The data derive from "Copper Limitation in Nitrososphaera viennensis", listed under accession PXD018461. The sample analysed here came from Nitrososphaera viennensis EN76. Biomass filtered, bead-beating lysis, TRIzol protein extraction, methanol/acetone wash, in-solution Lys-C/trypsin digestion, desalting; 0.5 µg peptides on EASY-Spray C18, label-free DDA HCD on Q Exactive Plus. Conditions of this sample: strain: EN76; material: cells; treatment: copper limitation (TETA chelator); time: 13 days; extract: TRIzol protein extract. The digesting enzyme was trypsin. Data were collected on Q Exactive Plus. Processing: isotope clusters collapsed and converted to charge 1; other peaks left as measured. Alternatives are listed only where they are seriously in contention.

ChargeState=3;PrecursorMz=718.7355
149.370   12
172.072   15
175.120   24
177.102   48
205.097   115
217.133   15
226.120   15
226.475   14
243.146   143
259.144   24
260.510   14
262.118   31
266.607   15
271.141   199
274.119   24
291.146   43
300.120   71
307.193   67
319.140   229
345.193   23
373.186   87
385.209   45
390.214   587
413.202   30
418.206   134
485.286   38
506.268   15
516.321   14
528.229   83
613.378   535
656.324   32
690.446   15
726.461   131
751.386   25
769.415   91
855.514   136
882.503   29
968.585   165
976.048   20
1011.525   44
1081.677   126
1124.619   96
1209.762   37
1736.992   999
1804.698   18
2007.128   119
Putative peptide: FGGGVPSDIDKLLELPGVGRK
Match probability: 0.99
Molecular formula: C97H160N26O29
Calculated mass: 2153.1845 Da
Share of listed intensity explained: 82%
Organism: Nitrososphaera viennensis
Observed mass: 2153.185 Da
Interpreted peaks: {"int. GGG": 172.072, "a2": 177.102, "b2": 205.097, "b3": 262.118, "int. GGGV": 271.141, "a4": 291.146, "int. PSD": 300.120, "y6++": 307.193, "b4": 319.140, "a5": 390.214, "int. PSDI": 413.202, "b5": 418.206, "y5": 516.321, "int. PSDID": 528.229, "y6": 613.378, "int. PSDIDK": 656.324, "y7": 726.461, "y8": 855.514, "y9": 968.585, "y10": 1081.677, "y11": 1209.762, "y16": 1736.992, "y20": 2007.128}